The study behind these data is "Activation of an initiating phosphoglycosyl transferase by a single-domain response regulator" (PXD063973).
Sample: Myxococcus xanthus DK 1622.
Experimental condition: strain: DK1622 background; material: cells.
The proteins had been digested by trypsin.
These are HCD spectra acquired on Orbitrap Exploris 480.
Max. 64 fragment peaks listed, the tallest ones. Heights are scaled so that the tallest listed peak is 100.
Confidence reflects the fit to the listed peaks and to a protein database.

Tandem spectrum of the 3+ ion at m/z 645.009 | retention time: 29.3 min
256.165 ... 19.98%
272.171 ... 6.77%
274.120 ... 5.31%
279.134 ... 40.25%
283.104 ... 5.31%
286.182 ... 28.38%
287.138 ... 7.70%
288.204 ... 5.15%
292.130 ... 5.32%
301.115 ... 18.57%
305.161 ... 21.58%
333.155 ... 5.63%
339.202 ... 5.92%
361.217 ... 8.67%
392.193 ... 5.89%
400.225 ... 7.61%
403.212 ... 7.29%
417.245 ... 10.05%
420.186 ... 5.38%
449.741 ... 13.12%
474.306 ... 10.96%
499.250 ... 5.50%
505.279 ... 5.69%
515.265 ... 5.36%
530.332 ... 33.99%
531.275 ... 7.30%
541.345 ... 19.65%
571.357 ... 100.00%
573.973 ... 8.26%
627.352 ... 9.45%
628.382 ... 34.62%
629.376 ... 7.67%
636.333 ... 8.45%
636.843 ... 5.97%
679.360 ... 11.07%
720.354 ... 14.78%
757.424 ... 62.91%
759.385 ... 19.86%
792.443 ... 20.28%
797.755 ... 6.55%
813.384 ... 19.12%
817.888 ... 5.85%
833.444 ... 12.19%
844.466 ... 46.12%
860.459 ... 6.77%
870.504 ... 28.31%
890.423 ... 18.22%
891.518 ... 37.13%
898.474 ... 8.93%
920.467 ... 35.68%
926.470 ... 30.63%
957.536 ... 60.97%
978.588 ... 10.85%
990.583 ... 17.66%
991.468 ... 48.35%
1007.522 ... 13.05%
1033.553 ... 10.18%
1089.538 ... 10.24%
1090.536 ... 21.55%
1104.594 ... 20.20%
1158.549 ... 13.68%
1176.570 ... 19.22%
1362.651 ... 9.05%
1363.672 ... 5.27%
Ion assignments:
y3+ +VSR	361.22
y4+ +L	474.31
y5+ +P	571.36
y5++	286.18
y6+ +W	757.42
y7+ +S	844.47
y8+ +Y	1007.52
b8+	813.38
b9+ +I	926.47
b10+ +Y	1089.54
b11+ +S	1176.57
b12+ +W	1362.65
b11-H2O+	1158.55
a9+	898.47
Potential peptides:
#1 GGAEIRDNIYSWPLVSR - 0.90
Modifications: none | Chemical formula: C86H133N25O26 | Monoisotopic mass: 1931.9854 Da | Bond coverage: 7 of 16 | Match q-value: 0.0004 | Species: Myxococcus xanthus | Measured neutral mass: 1932.005 Da | Stretches of unproven order: G1-N8, V15-R17